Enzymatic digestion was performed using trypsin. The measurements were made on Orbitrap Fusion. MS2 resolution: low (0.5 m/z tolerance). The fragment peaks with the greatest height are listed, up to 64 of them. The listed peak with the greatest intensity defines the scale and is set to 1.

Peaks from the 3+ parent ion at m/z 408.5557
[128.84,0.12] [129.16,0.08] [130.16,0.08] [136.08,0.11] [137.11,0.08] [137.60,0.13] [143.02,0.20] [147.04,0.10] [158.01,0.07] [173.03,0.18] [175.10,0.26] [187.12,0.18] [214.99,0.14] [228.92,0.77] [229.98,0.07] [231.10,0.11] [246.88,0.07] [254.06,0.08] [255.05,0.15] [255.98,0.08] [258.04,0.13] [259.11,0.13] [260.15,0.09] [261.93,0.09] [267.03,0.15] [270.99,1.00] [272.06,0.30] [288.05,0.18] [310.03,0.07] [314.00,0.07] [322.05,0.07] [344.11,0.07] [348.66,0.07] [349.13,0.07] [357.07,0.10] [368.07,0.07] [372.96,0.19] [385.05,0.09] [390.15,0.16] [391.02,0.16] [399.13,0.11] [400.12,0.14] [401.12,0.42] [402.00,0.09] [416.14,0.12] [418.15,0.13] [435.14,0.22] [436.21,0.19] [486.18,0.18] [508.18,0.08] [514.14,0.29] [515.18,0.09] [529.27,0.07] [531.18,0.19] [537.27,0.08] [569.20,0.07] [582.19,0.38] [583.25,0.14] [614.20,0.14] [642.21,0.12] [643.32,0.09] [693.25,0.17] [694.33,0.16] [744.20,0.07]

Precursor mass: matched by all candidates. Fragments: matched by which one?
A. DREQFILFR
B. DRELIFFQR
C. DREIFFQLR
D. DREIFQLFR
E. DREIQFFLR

Option E. Matched b and y fragment ions: 8 for A, 7 for B, 8 for C, 8 for D and 11 for E.

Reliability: very strong
Identified fragments: 401.12 -> b3, 582.19 -> y4, 514.14 -> b4, 175.10 -> y1, 435.14 -> y3, 288.05 -> y2, 255.05 -> b2-NH3, 583.25 -> y4 M+1, 258.04 -> b4^2, 418.15 -> y3-NH3, 642.21 -> b5, 515.18 -> b4 M+1, 402.00 -> b3 M+1, 254.06 -> b2-H2O, 158.01 -> y1-NH3, 322.05 -> b5^2